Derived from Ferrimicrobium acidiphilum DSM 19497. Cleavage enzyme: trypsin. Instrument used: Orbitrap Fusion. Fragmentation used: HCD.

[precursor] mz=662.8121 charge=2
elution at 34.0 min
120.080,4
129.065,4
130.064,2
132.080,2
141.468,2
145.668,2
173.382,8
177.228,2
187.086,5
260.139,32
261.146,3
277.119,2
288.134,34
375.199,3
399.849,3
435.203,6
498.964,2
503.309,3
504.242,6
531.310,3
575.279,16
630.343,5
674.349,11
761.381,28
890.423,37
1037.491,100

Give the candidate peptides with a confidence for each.
TWFESVAEAER (prob. 99%)

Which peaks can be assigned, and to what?
  120.080 immonium F
  260.139 a_2
  277.119 internal-FE
  288.134 b_2
  375.199 y_3
  435.203 b_3
  504.242 y_4
  575.279 y_5
  674.349 y_6
  761.381 y_7
  890.423 y_8
  1037.491 y_9